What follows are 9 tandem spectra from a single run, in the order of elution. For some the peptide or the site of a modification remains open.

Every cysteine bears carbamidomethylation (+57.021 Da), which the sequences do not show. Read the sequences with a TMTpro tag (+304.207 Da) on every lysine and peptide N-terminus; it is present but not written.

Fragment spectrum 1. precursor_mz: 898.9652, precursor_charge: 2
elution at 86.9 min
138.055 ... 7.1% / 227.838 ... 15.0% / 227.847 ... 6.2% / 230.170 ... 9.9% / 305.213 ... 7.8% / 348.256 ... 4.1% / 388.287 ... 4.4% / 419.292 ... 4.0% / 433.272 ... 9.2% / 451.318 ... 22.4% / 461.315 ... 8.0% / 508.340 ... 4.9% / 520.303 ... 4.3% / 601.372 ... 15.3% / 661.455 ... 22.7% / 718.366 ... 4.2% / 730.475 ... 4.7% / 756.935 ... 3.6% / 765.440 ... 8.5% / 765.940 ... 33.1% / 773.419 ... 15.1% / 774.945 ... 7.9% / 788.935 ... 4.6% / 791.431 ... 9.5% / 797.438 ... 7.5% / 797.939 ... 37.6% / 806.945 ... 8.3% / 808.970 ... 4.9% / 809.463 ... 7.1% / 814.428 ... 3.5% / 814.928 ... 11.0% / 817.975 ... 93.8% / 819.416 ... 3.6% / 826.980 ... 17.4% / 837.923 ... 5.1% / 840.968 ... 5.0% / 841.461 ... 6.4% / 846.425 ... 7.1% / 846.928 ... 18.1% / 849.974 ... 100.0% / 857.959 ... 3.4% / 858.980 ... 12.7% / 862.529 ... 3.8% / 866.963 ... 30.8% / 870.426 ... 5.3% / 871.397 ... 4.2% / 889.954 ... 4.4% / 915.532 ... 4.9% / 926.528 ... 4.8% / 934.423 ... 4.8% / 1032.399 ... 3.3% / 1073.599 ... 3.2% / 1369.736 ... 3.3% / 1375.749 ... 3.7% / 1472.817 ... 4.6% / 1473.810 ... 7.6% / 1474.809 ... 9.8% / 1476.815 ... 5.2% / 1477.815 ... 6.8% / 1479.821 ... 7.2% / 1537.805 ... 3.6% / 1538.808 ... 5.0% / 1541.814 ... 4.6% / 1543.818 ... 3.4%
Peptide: RAS[Phospho]GDVQTM[Oxidation]K, probability 90%
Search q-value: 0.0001 | Source protein: DENN domain-containing protein 4C (DENND4C, Q5VZ89) | Protein positions: 1611-1620
Explained peaks:
* 305.213 = whole tag
* 451.318 = y1
* 461.315 = b1
* 601.372 = b3-H3PO4
* 773.419 = b5-H3PO4
* 809.463 = y4-H2O
* 849.974 = precursor-H3PO4++
* 862.529 = y5-CH4SO
* 866.963 = precursor-CH4SO++
* 871.397 = b5
* 889.954 = precursor-H2O++
* 926.528 = y5

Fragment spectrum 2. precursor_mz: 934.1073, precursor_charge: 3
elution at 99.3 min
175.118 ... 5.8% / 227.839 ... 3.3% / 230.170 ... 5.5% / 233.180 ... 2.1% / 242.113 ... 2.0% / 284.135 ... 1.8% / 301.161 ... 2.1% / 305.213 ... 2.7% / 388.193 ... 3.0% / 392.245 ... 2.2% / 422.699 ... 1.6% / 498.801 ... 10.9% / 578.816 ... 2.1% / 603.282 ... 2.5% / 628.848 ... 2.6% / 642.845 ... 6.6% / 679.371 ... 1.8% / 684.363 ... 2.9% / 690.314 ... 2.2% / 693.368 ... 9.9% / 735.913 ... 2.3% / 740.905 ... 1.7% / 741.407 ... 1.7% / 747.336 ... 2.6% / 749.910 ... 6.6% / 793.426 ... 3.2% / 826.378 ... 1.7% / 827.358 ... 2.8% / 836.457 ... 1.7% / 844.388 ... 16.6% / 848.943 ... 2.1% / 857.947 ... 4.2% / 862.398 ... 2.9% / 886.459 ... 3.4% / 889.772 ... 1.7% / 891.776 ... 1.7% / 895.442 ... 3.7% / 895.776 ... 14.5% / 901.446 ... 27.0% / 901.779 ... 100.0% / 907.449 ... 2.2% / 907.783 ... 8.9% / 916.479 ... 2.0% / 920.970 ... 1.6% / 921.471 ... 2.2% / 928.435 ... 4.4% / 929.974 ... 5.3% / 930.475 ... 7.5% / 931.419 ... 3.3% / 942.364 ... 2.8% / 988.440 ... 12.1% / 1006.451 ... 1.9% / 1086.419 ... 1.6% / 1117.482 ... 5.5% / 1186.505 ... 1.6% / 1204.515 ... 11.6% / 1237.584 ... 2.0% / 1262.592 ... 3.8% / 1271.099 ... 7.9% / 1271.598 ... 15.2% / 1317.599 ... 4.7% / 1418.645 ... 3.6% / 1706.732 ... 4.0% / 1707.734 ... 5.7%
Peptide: SKGDCQTLSEGSPGSSQSGS[Phospho]R, probability 70%; else SKGDCQTLSEGSPGSSQS[Phospho]GSR, probability 25%
Too few site-determining ions to place the modification firmly.
Source protein: E3 ubiquitin-protein ligase TRIM37 (TRIM37, O94972) | Protein positions: 786-806
Explained peaks, taking the likeliest candidate:
* 175.118 = y1
* 242.113 = int. GSP
* 301.161 = y3-H3PO4
* 305.213 = whole tag
* 388.193 = y4-H3PO4
* 392.245 = b1
* 422.699 = y9-H3PO4++
* 498.801 = b4++
* 578.816 = b5++
* 603.282 = y6-H3PO4
* 642.845 = b6++
* 684.363 = b7-H2O++
* 690.314 = y7-H3PO4
* 693.368 = b7++
* 740.905 = b8-H2O++
* 741.407 = b8-H2O++ M+1
* 747.336 = y8-H3PO4
* 749.910 = b8++
* 793.426 = b9++
* 844.388 = y9-H3PO4
* 848.943 = b10-H2O++
* 857.947 = b10++
* 886.459 = b11++
* 901.446 = precursor-H3PO4+++
* 920.970 = b12-H2O++
* 921.471 = b12-H2O++ M+1
* 928.435 = precursor-NH3+++
* 929.974 = b12++
* 930.475 = b12++ M+1
* 931.419 = y10-H3PO4
* 942.364 = y9
* 988.440 = y11-H3PO4
* 1086.419 = y11
* 1117.482 = y12-H3PO4
* 1204.515 = y13-H3PO4
* 1317.599 = y14-H3PO4
* 1418.645 = y15-H3PO4
* 1706.732 = y17-H3PO4
* 1707.734 = y17-H3PO4 M+1

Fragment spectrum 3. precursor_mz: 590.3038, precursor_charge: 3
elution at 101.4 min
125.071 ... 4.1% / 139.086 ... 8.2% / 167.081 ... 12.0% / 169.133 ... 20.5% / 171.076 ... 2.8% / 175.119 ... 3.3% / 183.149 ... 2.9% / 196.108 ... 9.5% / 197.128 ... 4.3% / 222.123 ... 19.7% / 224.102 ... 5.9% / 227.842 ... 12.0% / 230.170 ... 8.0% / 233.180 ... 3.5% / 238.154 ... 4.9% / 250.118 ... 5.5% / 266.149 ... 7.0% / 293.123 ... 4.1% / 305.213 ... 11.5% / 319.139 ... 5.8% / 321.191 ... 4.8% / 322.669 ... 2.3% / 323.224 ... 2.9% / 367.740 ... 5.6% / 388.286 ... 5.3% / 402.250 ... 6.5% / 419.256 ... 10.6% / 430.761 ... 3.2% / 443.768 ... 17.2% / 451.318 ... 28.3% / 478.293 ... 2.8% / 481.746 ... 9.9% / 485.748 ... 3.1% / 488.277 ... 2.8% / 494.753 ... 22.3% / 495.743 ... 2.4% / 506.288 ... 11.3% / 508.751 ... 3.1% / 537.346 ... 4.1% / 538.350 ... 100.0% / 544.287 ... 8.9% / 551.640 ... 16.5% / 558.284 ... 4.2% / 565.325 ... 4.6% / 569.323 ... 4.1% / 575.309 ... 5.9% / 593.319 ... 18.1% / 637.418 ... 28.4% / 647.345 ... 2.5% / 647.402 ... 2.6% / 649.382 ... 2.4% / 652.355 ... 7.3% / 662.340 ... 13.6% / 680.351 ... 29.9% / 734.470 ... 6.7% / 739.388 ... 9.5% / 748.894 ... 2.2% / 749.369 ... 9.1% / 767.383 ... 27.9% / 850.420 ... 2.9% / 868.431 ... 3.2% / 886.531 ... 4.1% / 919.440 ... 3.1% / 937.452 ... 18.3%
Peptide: NSSSSTS[Phospho]PVSK, probability 99%
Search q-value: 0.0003 | Source protein: Adenomatous polyposis coli protein (APC, P25054) | Protein positions: 2238-2248
Explained peaks:
* 169.133 = int. PV-CO
* 197.128 = int. PV
* 305.213 = whole tag
* 367.740 = y4++
* 402.250 = y5-H3PO4++
* 419.256 = b1
* 451.318 = y1
* 478.293 = a2
* 488.277 = b2-H2O
* 506.288 = b2
* 538.350 = y2
* 565.325 = a3
* 575.309 = b3-H2O
* 593.319 = b3
* 637.418 = y3
* 652.355 = a4
* 662.340 = b4-H2O
* 680.351 = b4
* 734.470 = y4
* 739.388 = a5
* 749.369 = b5-H2O
* 767.383 = b5
* 850.420 = b6-H2O
* 868.431 = b6
* 937.452 = b7-H3PO4

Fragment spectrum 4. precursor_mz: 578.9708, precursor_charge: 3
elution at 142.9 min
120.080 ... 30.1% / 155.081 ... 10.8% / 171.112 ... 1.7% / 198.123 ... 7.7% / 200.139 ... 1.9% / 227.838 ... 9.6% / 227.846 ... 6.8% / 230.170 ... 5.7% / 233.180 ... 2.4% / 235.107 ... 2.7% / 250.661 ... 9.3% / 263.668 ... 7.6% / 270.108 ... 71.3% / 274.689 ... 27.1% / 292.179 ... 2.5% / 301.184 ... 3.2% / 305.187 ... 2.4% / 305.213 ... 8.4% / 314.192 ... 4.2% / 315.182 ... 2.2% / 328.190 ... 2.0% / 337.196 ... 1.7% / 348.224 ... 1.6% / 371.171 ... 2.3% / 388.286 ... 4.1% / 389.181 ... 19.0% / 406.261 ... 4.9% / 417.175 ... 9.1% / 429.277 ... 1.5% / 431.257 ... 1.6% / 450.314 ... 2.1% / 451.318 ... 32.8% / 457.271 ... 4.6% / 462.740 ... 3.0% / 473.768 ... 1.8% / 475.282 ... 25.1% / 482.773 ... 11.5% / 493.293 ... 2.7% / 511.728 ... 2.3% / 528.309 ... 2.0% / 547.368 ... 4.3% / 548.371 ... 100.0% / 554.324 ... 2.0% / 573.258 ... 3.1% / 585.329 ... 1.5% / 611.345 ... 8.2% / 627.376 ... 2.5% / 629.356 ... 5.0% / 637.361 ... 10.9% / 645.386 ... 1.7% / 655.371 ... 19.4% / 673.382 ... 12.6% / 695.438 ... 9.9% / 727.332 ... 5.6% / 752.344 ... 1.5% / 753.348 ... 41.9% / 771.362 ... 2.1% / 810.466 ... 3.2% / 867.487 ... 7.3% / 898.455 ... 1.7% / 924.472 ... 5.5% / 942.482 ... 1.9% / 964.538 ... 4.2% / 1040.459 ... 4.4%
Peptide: TS[Phospho]PTPGDFPK, probability 95%
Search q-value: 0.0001 | Source protein: TBC1 domain family member 2B (TBC1D2B, Q9UPU7) | Protein positions: 154-163
Explained peaks:
* 120.080 = F immonium
* 155.081 = int. PG
* 270.108 = int. PGD
* 274.689 = y2++
* 305.213 = whole tag
* 348.224 = y3++
* 406.261 = b1
* 417.175 = int. PGDF
* 451.318 = y1
* 473.768 = y6-H2O++
* 475.282 = b2-H3PO4
* 482.773 = y6++
* 548.371 = y2
* 573.258 = b2
* 673.382 = b4-H3PO4
* 695.438 = y3
* 753.348 = b4-H2O
* 771.362 = b4
* 810.466 = y4
* 867.487 = y5
* 942.482 = b7-H3PO4
* 964.538 = y6
* 1040.459 = b7

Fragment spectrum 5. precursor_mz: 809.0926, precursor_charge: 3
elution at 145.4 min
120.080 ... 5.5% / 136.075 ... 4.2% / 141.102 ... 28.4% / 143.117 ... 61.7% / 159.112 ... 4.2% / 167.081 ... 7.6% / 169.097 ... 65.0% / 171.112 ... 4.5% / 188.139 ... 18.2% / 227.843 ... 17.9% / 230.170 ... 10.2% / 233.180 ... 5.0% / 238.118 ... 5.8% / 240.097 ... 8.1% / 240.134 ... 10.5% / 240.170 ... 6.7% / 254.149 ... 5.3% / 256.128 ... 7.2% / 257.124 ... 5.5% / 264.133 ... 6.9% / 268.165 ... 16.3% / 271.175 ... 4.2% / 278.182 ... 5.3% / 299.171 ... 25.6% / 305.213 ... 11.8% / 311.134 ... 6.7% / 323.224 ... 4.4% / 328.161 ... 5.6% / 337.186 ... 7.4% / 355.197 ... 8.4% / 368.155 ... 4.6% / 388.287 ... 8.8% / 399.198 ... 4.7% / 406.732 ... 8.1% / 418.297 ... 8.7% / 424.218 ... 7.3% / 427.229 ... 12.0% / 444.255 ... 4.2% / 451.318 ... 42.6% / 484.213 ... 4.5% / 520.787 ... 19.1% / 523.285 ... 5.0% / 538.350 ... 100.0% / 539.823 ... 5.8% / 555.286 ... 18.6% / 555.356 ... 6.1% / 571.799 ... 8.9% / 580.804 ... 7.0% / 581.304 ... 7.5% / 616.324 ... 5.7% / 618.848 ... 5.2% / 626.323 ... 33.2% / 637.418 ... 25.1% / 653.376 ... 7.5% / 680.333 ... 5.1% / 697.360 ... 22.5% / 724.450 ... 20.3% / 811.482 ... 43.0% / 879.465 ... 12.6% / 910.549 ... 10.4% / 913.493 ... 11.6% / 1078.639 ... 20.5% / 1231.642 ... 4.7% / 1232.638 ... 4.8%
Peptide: LHAEGIDLTEEPYSDK, probability 90%
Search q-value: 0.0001 | Source protein: SAM and SH3 domain-containing protein 1 (SASH1, O94885) | Protein positions: 1101-1116
Explained peaks:
* 136.075 = Y immonium
* 278.182 = b2++
* 305.213 = whole tag
* 406.732 = b5++
* 418.297 = b1
* 451.318 = y1
* 520.787 = b7++
* 555.356 = b2
* 618.848 = b9-H2O++
* 653.376 = y3
* 913.493 = y5

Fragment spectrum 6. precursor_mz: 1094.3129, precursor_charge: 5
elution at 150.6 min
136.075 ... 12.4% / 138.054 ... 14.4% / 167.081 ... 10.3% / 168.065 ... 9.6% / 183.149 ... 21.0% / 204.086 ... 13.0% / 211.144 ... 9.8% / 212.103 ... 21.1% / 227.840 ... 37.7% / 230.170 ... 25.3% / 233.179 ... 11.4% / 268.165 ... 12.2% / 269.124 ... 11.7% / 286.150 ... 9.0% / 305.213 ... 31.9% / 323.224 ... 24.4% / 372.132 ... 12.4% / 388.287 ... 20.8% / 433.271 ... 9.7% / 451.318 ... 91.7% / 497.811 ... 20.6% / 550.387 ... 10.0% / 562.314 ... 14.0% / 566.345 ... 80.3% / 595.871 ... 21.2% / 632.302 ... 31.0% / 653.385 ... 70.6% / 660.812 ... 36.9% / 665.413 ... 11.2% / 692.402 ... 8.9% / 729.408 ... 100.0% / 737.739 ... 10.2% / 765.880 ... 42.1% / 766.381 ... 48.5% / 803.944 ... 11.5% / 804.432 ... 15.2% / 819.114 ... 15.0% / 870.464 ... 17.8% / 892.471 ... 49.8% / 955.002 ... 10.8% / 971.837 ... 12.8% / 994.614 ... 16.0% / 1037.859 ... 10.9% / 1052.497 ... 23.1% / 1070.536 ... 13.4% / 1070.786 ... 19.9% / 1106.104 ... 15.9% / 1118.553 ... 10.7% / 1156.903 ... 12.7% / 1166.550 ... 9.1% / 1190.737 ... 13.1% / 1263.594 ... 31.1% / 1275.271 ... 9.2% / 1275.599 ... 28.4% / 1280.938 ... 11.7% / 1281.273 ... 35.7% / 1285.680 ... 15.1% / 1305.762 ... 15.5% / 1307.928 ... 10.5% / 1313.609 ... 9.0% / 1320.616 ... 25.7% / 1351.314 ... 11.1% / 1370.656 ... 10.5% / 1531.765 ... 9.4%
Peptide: QEKPVNGEDKGDSGVDTQNS[Phospho]EGNADEEDPLGPNCYYDK, probability 35%; else QEKPVNGEDKGDS[Phospho]GVDTQNSEGNADEEDPLGPNCYYDK, probability 35%; else QEKPVNGEDKGDSGVDT[Phospho]QNSEGNADEEDPLGPNCYYDK, probability 20%
Too few site-determining ions to place the modification firmly.
Source protein: Protein LSM14 homolog A (LSM14A, Q8ND56) | Protein positions: 328-365
Explained peaks, taking the likeliest candidate:
* 136.075 = Y immonium
* 183.149 = int. PL-CO
* 211.144 = int. PL
* 212.103 = int. PN
* 268.165 = int. PLG
* 269.124 = int. GPN
* 305.213 = whole tag
* 372.132 = int. PNC
* 433.271 = b1
* 451.318 = y1
* 497.811 = b3++
* 562.314 = b2
* 566.345 = y2
* 595.871 = b5++
* 632.302 = y7++
* 660.812 = y8++
* 729.408 = y3
* 765.880 = y10++
* 766.381 = y10++ M+1
* 892.471 = y4
* 994.614 = b3
* 1052.497 = y5
* 1166.550 = y6
* 1190.737 = b5
* 1263.594 = y7
* 1320.616 = y8

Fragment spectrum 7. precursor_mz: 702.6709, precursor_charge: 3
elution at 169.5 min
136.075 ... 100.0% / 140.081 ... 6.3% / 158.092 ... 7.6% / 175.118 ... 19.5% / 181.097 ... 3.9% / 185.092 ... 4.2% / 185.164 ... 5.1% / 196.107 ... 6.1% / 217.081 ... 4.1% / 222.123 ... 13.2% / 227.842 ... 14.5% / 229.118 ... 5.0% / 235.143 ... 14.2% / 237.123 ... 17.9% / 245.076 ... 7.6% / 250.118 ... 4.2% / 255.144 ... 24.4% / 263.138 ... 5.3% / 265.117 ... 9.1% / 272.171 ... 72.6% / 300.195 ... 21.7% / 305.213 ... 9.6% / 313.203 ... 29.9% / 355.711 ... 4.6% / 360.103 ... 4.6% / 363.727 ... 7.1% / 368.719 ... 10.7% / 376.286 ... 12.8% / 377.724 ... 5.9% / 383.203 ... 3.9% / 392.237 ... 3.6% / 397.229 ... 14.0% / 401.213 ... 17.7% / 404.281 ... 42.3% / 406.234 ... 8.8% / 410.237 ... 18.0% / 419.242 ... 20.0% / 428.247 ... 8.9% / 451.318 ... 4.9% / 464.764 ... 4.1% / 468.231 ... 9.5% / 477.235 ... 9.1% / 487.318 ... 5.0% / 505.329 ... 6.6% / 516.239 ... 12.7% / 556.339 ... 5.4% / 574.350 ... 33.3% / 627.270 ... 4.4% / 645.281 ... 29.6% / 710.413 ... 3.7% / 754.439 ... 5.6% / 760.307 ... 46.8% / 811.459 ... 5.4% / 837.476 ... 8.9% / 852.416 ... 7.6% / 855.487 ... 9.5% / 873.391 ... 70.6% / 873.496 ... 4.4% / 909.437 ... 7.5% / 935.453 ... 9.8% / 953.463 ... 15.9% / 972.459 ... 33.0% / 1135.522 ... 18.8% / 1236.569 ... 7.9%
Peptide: VTS[Phospho]PTTYVLDEDEPR, probability 98%
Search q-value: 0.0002 | Source protein: Cytosolic carboxypeptidase 1 (AGTPBP1, Q9UPW5) | Protein positions: 1166-1180
Explained peaks:
* 136.075 = Y immonium
* 158.092 = y1-NH3
* 175.118 = y1
* 217.081 = int. DE-CO
* 229.118 = int. LD
* 235.143 = int. YV-CO
* 237.123 = int. TY-CO
* 245.076 = int. DE
* 255.144 = y2-NH3
* 263.138 = int. YV
* 265.117 = int. TY
* 272.171 = y2
* 305.213 = whole tag
* 360.103 = int. DED
* 376.286 = a1
* 383.203 = y3-H2O
* 401.213 = y3
* 404.281 = b1
* 487.318 = b2-H2O
* 505.329 = b2
* 516.239 = y4
* 574.350 = b3-H3PO4
* 627.270 = y5-H2O
* 645.281 = y5
* 760.307 = y6
* 852.416 = b5-H2O
* 873.391 = y7
* 873.496 = b6-H3PO4
* 953.463 = b6-H2O
* 972.459 = y8
* 1135.522 = y9
* 1236.569 = y10

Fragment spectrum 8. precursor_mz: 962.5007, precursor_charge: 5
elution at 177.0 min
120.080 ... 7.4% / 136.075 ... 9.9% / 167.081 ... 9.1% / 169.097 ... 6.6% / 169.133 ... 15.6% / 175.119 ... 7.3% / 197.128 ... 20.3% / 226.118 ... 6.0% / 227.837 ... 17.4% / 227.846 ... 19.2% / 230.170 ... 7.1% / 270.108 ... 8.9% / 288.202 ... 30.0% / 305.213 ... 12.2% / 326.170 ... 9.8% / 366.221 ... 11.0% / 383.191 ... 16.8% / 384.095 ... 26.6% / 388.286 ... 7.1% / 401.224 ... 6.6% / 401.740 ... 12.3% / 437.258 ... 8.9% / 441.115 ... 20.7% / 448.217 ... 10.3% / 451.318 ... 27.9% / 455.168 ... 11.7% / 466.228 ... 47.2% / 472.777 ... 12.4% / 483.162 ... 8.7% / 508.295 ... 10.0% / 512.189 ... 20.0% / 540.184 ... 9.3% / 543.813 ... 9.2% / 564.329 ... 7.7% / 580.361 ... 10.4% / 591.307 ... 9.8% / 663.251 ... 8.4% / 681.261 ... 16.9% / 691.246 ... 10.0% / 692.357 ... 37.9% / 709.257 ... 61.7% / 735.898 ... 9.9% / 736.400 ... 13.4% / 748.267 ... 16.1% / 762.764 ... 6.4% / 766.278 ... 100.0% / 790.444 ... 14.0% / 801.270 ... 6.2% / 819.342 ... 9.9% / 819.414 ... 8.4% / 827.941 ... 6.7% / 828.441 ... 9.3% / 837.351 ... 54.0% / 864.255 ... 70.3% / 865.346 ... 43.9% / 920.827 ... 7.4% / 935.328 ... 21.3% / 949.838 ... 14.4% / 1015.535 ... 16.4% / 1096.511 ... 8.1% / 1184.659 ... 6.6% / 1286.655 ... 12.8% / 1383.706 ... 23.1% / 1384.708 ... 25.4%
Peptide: ESTEASKEPSPTKT[Phospho]PTIS[Phospho]PVITAPPSSPVLDTSDIR, probability 30%; else ESTEASKEPS[Phospho]PTKTPTIS[Phospho]PVITAPPSSPVLDTSDIR, probability 15%; else ES[Phospho]TEASKEPSPTKTPTIS[Phospho]PVITAPPSSPVLDTSDIR, probability 5%; else ESTEASKEPSPT[Phospho]KTPTIS[Phospho]PVITAPPSSPVLDTSDIR, probability 5%
Too few site-determining ions to place the modification firmly.
Explained peaks, taking the likeliest candidate:
* 175.119 = y1
* 288.202 = y2
* 305.213 = whole tag
* 591.307 = y5
* 692.357 = y13++
* 735.898 = b8++
* 736.400 = b8++ M+1
* 819.414 = y7
* 827.941 = b10++
* 828.441 = b10++ M+1
* 1015.535 = y9
* 1184.659 = b14-H3PO4++
* 1286.655 = y12
* 1383.706 = y13
* 1384.708 = y13 M+1

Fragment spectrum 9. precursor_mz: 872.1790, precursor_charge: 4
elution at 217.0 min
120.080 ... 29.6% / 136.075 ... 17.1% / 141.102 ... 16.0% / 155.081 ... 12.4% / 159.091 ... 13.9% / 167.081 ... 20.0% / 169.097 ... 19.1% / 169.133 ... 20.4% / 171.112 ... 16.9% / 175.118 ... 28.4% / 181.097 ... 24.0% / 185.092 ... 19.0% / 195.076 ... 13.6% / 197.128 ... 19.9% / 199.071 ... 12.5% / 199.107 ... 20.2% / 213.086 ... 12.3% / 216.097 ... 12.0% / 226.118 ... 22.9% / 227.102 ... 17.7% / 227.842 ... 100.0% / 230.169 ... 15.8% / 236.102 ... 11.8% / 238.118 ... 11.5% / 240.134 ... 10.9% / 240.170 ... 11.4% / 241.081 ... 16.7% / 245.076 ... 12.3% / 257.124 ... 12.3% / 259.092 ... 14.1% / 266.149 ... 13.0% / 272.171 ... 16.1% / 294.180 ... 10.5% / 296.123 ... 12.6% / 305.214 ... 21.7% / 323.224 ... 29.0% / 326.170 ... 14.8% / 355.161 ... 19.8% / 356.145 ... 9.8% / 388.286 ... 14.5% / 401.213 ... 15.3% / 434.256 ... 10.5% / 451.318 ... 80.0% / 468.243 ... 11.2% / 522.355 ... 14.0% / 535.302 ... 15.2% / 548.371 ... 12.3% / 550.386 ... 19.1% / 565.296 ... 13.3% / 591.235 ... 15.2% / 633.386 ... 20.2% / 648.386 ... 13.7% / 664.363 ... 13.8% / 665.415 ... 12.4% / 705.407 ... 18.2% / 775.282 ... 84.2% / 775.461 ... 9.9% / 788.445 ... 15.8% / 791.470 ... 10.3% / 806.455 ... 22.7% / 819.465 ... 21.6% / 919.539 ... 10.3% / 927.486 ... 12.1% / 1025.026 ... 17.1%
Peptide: VTAGWPSEPGQGDLNPES[Phospho]PAALGQDLLEPR, probability 35%; else VTAGWPS[Phospho]EPGQGDLNPESPAALGQDLLEPR, probability 25%
Too few site-determining ions to place the modification firmly.
Explained peaks, taking the likeliest candidate:
* 159.091 = W immonium
* 175.118 = y1
* 272.171 = y2
* 305.214 = whole tag
* 401.213 = y3
* 548.371 = a3
* 633.386 = b4
* 791.470 = a5
* 819.465 = b5
* 927.486 = y8

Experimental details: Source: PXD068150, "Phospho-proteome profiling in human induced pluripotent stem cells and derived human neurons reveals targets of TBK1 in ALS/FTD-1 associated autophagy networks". Organism(s): Homo sapiens. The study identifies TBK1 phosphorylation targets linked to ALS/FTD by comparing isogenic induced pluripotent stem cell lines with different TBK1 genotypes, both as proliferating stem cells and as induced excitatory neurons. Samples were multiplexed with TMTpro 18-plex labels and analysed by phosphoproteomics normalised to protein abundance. Sample details: method: TMTpro 18-plex, Orbitrap HCD MS2. Digestion enzyme: trypsin. Fragment ions were generated by HCD.